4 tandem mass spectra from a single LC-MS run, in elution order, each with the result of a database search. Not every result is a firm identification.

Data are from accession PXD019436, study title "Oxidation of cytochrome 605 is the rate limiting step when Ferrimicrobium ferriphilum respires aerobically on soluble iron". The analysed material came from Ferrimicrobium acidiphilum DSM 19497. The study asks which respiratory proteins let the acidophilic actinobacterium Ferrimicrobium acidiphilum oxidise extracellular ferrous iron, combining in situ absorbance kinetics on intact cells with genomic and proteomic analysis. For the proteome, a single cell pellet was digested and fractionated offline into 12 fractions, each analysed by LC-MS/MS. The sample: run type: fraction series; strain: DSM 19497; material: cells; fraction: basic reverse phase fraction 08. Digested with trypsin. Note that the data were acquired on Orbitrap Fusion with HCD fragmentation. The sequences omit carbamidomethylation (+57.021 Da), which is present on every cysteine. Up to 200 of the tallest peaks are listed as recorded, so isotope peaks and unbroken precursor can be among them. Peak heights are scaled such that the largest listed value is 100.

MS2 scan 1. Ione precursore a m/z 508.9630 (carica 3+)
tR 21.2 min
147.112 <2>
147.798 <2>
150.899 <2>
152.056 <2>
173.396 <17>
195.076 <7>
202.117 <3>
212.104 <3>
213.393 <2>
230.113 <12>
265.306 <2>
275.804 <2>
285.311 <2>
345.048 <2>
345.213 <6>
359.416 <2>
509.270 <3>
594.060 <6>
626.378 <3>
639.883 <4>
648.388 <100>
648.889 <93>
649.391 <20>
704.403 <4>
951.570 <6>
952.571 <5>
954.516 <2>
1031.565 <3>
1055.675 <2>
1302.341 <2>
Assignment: TQPLRPIATTTPTK - 0.60 / anything else - 0.40
Observed mass: 1523.867 Da
Fragment annotation: 147.112 is y(1) | 345.213 is y(3) | 648.388 is y(12)^2 | 230.113 is b(2) | 639.883 is y(12)-NH3^2 | 212.104 is b(2)-H2O | 202.117 is a(2) | 648.889 is y(12)^2 iso1 | 649.391 is y(12)^2 iso2

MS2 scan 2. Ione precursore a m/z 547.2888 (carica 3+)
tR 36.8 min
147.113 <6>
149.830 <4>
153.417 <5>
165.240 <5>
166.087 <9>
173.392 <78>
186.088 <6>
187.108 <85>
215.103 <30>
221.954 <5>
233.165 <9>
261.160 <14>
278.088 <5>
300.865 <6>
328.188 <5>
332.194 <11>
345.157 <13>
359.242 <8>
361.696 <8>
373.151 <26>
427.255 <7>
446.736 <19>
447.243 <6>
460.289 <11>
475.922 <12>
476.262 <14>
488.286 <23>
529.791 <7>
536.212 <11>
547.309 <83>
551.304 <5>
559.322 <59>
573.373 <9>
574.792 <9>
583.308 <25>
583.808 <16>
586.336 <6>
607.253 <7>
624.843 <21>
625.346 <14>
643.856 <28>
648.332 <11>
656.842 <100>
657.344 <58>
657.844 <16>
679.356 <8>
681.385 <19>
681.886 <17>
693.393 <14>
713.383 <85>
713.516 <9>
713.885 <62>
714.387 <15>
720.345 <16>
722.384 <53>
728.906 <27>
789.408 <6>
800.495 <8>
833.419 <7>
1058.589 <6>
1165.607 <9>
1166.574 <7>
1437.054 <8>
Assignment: DVIFW(diox)M(ox)NLLKANK - 0.90
Observed mass: 1638.845 Da
Fragment annotation: 147.113 is y(1) | 261.160 is y(2) | 332.194 is y(3) | 460.289 is y(4) | 573.373 is y(5) | 800.495 is y(7) | 1165.607 is y(9) | 583.308 is y(9)^2 | 656.842 is y(10)^2 | 713.383 is y(11)^2 | 475.922 is y(11)^3 | 215.103 is b(2) | 328.188 is b(3) | 551.304 is y(9)-CH4SO^2 | 574.792 is y(9)-NH3^2 | 624.843 is y(10)-CH4SO^2 | 648.332 is y(10)-NH3^2 | 681.385 is y(11)-CH4SO^2 | 187.108 is a(2) | 186.088 is internal AN | 583.808 is y(9)^2 iso1 | 625.346 is y(10)-CH4SO^2 iso1 | 657.344 is y(10)^2 iso1 | 657.844 is y(10)^2 iso2 | 681.886 is y(11)-CH4SO^2 iso1 | 713.885 is y(11)^2 iso1 | 714.387 is y(11)^2 iso2

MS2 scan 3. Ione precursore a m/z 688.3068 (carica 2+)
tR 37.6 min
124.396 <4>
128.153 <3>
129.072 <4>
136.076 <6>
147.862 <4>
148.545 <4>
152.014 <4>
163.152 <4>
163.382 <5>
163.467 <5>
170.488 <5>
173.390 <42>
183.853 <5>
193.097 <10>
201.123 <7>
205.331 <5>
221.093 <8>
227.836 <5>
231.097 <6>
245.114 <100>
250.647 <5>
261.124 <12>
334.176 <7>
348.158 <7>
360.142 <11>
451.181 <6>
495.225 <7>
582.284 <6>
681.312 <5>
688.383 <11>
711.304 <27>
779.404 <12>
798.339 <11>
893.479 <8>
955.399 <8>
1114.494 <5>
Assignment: GYISPYFSTDPE - 0.99
Protein match: Chaperonin GroEL (groL2, A0A0D8FWT3)
Observed mass: 1374.599 Da
Peptide ends: one end was not made by the enzyme
Fragment annotation: 245.114 is y(2) | 360.142 is y(3) | 955.399 is y(8) | 221.093 is b(2) | 334.176 is b(3) | 193.097 is a(2) | 201.123 is internal IS | 261.124 is internal PY | 348.158 is internal SPY | 451.181 is internal FSTD | 495.225 is internal SPYF | 711.304 is internal PYFSTD | 136.076 is imm(Y)

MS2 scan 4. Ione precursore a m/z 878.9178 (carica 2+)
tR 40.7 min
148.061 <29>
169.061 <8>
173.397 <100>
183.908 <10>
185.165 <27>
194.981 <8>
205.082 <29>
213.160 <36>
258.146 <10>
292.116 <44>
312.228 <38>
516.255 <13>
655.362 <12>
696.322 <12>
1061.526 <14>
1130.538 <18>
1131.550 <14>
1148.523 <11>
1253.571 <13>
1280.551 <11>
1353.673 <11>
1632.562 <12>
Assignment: LVVVDEDYQSFGLSGE - 0.90
Protein match: Acetoin:2,6-dichlorophenolindophenol oxidoreductase subunit beta (acoB, A0A0D8FYN8)
Observed mass: 1755.821 Da
Peptide ends: one end was not made by the enzyme
Fragment annotation: 148.061 is y(1) | 205.082 is y(2) | 292.116 is y(3) | 696.322 is y(7) | 213.160 is b(2) | 312.228 is b(3) | 655.362 is b(6) | 1061.526 is b(9) | 1130.538 is b(10)-H2O | 185.165 is a(2) | 258.146 is internal GLS | 1131.550 is b(10)-H2O iso1